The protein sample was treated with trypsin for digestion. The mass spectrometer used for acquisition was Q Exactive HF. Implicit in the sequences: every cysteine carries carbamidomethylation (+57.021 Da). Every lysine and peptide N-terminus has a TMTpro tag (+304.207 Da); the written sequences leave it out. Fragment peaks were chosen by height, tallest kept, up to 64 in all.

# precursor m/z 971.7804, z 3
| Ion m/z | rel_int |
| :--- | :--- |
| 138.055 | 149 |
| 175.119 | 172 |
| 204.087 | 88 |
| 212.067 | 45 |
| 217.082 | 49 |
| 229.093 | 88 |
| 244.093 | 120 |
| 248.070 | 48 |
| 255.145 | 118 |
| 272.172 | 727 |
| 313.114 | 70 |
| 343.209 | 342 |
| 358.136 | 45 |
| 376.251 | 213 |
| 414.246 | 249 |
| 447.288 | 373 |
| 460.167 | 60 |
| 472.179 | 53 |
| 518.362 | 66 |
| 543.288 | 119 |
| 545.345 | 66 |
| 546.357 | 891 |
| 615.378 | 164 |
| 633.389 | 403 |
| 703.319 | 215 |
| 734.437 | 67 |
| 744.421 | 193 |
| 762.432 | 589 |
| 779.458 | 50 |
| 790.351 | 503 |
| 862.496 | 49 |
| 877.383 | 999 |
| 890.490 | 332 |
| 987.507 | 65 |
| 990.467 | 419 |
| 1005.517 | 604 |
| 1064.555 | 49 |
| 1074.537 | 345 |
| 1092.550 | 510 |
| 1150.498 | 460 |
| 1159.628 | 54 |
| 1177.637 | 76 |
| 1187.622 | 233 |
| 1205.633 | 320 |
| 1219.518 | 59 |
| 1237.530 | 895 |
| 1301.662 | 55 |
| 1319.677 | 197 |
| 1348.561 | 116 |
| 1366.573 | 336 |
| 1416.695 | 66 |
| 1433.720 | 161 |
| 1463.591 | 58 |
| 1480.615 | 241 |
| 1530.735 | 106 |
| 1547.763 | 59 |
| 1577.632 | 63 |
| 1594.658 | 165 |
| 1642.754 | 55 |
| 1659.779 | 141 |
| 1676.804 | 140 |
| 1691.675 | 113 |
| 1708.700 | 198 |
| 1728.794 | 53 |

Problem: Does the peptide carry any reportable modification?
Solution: Nope.

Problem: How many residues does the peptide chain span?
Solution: 24 amino acid residues.

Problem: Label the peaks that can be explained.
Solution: 175.119 [y1], 272.172 [y2], 343.209 [y3], 414.246 [y4], 543.288 [y5], 703.319 [y6], 790.351 [y7], 877.383 [y8], 990.467 [y9], 1150.498 [y10], 1237.530 [y11], 1366.573 [y12], 1480.615 [y13], 1594.658 [y14], 1708.700 [y15], 376.251 [b1], 447.288 [b2], 546.357 [b3], 633.389 [b4], 762.432 [b5], 890.490 [b6], 1005.517 [b7], 1092.550 [b8], 1205.633 [b9], 1319.677 [b10], 1433.720 [b11], 1547.763 [b12], 1676.804 [b13], 255.145 [y2-NH3], 1219.518 [y11-H2O], 1348.561 [y12-H2O], 1463.591 [y13-NH3], 1577.632 [y14-NH3], 1691.675 [y15-NH3], 615.378 [b4-H2O], 744.421 [b5-H2O], 987.507 [b7-H2O], 1074.537 [b8-H2O], 1187.622 [b9-H2O], 1301.662 [b10-H2O], 1416.695 [b11-NH3], 1530.735 [b12-NH3], 1659.779 [b13-NH3], 518.362 [a3], 734.437 [a5], 862.496 [a6], 1064.555 [a8], 1177.637 [a9], 217.082 [SE internal], 229.093 [NN internal], 244.093 [QD internal], 248.070 [SC internal], 358.136 [NNE internal], 460.167 [SEQD internal], 472.179 [NNNE internal]

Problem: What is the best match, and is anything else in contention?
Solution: AAVSEQDSLNNNESCLSSCEAAPR (99%)

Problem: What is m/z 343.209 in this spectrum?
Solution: m/z 343.209 = y3; the last 3 residues (APR), charge 1+.

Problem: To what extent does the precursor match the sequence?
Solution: Against the calculated m/z of 971.7806, the error is -0.3 ppm.

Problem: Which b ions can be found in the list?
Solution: b1, b2, b3, b4, b5, b6, b7, b8, b9, b10, b11, b12 and b13.

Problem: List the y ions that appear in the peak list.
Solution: y1, y2, y3, y4, y5, y6, y7, y8, y9, y10, y11, y12, y13, y14 and y15.